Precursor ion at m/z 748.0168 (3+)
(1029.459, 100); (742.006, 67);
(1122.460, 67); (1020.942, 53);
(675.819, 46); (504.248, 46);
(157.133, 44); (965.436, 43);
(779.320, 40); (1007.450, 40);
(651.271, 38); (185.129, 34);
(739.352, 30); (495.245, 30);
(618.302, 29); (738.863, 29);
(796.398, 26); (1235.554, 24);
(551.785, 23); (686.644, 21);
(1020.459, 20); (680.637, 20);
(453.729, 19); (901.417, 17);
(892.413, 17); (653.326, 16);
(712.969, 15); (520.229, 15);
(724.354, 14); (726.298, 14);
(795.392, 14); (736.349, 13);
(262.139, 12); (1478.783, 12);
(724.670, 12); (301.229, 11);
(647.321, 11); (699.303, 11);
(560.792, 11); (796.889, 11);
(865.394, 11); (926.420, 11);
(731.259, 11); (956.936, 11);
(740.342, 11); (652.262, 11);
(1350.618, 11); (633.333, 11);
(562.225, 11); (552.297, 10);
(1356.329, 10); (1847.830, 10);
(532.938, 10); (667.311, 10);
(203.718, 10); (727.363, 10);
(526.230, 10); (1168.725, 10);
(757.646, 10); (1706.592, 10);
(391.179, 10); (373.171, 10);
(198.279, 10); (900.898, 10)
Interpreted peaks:
m/z 157.133: a2
m/z 185.129: b2
m/z 262.139: y2
m/z 373.171: y3-H2O
m/z 391.179: y3
m/z 453.729: b8++
m/z 495.245: b9-H2O++
m/z 504.248: b9++
m/z 520.229: y4
m/z 551.785: b10-H2O++
m/z 560.792: b10++
m/z 618.302: b11++
m/z 651.271: y5
m/z 667.311: b12-NH3++
m/z 675.819: b12++
m/z 686.644: y17+++
m/z 742.006: precursor-H2O+++
m/z 779.320: y6
m/z 796.398: b14++
m/z 865.394: y14++
m/z 892.413: y7
m/z 900.898: y15++
m/z 926.420: b16++
m/z 965.436: y16++
m/z 1007.450: y8
m/z 1020.459: y17-H2O++
m/z 1020.942: y17-NH3++
m/z 1029.459: y17++
m/z 1122.460: y9
m/z 1235.554: y10
m/z 1350.618: b12
Hits:
* ALQEAHQQTLDDLQMEEDK (confident)
Calculated mass: 2241.0219 Da

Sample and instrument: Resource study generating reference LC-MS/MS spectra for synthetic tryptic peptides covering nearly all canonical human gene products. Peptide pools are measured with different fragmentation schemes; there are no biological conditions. Sample details: run type: standard. Fragmentation was carried out by HCD. The sample consists of synthetic peptides.